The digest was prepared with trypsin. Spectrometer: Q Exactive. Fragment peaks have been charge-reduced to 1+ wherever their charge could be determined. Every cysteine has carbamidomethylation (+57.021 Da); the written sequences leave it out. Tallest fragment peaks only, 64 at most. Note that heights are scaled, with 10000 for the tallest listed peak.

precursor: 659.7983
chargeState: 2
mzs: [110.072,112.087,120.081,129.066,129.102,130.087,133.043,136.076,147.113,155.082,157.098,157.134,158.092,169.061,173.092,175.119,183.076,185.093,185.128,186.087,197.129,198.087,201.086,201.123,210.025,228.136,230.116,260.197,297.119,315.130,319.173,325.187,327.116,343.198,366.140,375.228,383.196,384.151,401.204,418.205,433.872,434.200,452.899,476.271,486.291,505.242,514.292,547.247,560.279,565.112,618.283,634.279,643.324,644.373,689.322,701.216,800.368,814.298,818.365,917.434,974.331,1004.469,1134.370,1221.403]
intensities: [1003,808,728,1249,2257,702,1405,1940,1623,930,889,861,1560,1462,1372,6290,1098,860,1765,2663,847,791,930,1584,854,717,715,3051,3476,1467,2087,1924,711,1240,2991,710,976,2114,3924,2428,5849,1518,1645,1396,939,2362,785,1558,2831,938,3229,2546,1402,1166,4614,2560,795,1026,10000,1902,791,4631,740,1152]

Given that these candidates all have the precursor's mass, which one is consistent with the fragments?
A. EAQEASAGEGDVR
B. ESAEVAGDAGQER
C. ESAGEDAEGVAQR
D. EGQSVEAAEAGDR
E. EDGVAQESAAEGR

D
Matched b and y fragment ions: 2 for A, 2 for B, 1 for C, 9 for D and 1 for E.

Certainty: 0.99
Matched peaks: immonium R-NH3 (112.087) | y1-NH3 (158.092) | b2-H2O (169.061) | y1 (175.119) | b3-H2O (297.119) | b3 (315.130) | b4-H2O (384.151) | y4 (418.205) | y5 (547.247) | y6 (618.283) | y7 (689.322) | y8 (818.365) | y9 (917.434) | y10 (1004.469)